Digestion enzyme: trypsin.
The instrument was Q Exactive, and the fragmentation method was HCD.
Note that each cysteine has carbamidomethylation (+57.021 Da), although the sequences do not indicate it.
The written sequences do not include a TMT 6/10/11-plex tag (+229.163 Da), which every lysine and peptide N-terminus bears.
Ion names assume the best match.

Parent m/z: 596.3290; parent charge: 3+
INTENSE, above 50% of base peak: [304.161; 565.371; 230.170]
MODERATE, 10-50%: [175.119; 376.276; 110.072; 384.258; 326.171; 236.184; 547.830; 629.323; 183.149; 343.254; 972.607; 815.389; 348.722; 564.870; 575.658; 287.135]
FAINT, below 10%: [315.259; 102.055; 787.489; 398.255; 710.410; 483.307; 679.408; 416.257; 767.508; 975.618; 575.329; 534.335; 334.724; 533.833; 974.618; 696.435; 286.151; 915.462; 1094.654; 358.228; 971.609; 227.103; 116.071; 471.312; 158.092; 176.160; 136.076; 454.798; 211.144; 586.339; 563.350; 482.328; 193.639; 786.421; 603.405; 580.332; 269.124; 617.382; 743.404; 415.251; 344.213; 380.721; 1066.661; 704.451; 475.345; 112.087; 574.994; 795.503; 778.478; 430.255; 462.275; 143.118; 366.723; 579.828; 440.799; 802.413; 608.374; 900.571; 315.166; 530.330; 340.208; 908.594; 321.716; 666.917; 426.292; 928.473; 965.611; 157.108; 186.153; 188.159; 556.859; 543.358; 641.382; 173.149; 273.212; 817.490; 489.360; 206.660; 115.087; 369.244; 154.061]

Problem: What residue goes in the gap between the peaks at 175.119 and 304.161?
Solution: gap=129.042; residue=glutamate (E); residue mass=129.043

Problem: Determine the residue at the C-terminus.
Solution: Arginine, written R.

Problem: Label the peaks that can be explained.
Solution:
175.119,y1 +R
304.161,y2 +E
629.323,y5 +PID
315.166,y5^2
815.389,y7 +GE
928.473,y8 +I
193.639,b1^2 +R
380.721,b4^2 +IM(ox)N
430.255,b5^2 +V
579.828,b8^2 +IGE
157.108,y1-H2O
158.092,y1-NH3
286.151,y2-H2O
287.135,y2-NH3
482.328,b2-NH3
696.435,b4-CH4SO
743.404,b4-NH3
795.503,b5-CH4SO
908.594,b6-CH4SO
965.611,b7-CH4SO
1094.654,b8-CH4SO
574.994,p-CH4SO^3
326.171,internal-PID
102.055,imm. E
112.087,imm. R-NH3
230.170,intact tag
575.329,p-CH4SO^3 isotope
575.658,p-CH4SO^3 2nd isotope
580.332,b8^2 isotope

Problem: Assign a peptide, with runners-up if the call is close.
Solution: RIM(ox)NVIGEPIDER
Confidence: high, 99%

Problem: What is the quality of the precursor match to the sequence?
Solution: Error +2.3 ppm vs. calculated m/z 596.3276.

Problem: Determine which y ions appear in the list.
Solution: y1, y2, y5, y7 and y8.

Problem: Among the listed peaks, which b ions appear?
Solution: b1, b4, b5 and b8.

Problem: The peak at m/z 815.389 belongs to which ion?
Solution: Identity of m/z 815.389: y7 - the last 7 residues (GEPIDER), charge 1+.